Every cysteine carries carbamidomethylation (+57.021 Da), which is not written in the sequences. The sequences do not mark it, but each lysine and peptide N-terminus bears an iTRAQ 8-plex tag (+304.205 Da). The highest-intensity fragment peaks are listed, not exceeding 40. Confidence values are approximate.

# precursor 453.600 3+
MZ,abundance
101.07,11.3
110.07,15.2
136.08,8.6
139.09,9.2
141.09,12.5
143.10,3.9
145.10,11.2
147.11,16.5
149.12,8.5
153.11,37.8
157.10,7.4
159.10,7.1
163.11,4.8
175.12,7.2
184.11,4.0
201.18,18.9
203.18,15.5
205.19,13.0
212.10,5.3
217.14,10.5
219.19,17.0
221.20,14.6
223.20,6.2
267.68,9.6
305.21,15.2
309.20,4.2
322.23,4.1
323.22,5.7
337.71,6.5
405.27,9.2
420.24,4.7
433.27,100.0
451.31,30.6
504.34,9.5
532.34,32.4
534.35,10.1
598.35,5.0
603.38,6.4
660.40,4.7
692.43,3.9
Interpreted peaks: {"y1": 451.31, "y2": 598.35, "b1": 433.27, "b2": 532.34, "b3": 603.38, "b4": 660.40, "y2-CH4SO": 534.35, "a1": 405.27, "a2": 504.34, "Q immonium": 101.07}
Top candidate: QVAGTM[Oxidation]K (prob. 99%)
Mods: oxidation on M6; Molecular formula: C44[13C]14H103N15[15N]2O17S; Protein match: ATP synthase subunit alpha (ATP5F1A, A0A452EN82); Protein positions: 428-434; Species: Capra hircus

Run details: In terms of species, the sample is from Capra hircus. Sample details: strain: Anhui white goat; material: ovary; itraq mix: prepubertal and pubertal ovaries. Digested with trypsin. MS/MS acquired on Q Exactive HF.